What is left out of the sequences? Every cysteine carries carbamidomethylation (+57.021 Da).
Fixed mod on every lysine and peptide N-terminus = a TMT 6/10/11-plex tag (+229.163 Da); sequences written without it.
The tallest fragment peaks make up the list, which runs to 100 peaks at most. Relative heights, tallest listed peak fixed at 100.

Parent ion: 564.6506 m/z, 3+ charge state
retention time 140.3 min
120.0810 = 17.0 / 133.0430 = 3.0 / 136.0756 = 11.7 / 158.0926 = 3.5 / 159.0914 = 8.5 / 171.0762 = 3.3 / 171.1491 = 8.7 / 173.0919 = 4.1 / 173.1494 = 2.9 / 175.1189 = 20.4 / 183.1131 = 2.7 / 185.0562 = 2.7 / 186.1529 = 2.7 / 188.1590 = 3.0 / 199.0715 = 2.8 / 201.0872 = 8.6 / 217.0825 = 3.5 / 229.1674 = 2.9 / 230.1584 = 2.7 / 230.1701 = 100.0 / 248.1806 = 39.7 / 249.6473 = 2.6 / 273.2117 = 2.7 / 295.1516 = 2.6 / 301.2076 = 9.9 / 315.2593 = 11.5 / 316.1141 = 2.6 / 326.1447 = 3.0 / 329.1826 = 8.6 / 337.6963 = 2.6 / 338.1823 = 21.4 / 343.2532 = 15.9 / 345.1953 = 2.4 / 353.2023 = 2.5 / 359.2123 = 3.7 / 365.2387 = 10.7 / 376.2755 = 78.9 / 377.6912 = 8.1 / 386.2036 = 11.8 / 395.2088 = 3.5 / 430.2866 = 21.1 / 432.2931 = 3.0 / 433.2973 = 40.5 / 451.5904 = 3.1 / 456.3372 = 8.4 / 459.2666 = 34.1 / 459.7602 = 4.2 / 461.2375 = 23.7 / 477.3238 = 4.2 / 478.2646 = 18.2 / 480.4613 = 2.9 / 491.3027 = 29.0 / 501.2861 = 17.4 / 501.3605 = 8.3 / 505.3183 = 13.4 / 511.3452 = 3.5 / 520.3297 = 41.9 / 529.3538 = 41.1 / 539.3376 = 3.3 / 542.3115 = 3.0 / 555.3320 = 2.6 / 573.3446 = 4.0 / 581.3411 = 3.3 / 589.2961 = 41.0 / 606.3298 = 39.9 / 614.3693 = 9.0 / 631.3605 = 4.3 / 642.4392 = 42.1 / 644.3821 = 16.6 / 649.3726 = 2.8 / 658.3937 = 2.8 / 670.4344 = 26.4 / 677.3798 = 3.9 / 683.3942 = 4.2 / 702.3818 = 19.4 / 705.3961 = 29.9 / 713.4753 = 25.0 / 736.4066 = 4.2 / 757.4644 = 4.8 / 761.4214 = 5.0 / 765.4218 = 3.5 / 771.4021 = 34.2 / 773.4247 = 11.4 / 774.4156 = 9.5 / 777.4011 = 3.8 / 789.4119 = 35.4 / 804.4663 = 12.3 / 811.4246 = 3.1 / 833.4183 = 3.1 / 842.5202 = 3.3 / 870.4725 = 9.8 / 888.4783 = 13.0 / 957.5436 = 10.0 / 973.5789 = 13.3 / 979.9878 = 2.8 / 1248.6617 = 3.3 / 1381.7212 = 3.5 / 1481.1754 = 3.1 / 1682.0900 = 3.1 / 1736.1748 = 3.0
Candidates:
1. ACQLSVVVDDK | 99%
Modifications: only the fixed ones
Precursor mass error: -1.8 ppm
Bond coverage: 10 of 10
Protein: DNA (cytosine-5)-methyltransferase 1 (DNMT1, P26358)
Location: 1338-1348
Protein's organism: Homo sapiens
Precursor neutral mass: 1690.930 Da
Stretches of unproven order: none
Explained peaks:
* 376.2755 = y1
* 491.3027 = y2
* 606.3298 = y3
* 705.3961 = y4
* 353.2023 = y4++
* 804.4663 = y5
* 301.2076 = b1
* 461.2375 = b2
* 589.2961 = b3
* 702.3818 = b4
* 789.4119 = b5
* 888.4783 = b6
* 295.1516 = y3-NH3++
* 771.4021 = b5-H2O
* 870.4725 = b6-H2O
* 273.2117 = a1
* 761.4214 = a5
* 329.1826 = internal QLS
* 133.0430 = imm C(cam)
* 230.1701 = whole tag

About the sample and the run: Sample: Homo sapiens. Sample details: material: lung tissue; clinical group: never-smoker lung adenocarcinoma without EGFR or ALK alteration; extract: tryptic peptides, high-pH reversed-phase fraction, global proteome; fraction: 15. Protease used: trypsin. Spectra were recorded on Q Exactive using HCD fragmentation.